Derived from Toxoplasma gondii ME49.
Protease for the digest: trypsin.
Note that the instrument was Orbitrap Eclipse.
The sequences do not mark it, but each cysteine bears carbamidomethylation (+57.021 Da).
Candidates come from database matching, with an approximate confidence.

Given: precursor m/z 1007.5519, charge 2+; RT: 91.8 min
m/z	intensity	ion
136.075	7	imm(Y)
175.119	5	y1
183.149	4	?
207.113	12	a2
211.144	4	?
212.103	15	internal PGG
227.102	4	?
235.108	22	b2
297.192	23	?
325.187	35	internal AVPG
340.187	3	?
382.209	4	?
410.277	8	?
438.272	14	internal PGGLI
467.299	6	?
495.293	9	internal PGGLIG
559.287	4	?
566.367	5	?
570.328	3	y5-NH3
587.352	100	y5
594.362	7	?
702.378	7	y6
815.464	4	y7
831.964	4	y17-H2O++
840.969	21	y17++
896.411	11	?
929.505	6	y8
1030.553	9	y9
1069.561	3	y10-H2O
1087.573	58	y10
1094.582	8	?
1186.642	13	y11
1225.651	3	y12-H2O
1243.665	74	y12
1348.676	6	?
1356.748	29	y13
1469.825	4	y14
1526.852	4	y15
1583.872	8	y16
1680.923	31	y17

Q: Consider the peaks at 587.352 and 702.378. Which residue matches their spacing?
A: Measured gap 115.026 versus residue mass 115.027: a match to aspartate (D).

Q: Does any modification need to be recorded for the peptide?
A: No reportable modification.

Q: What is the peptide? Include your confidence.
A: YAVPGGLIGVGTNIDPTLTR
Estimated confidence: almost certain
Could also be: -

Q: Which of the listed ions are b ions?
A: b2.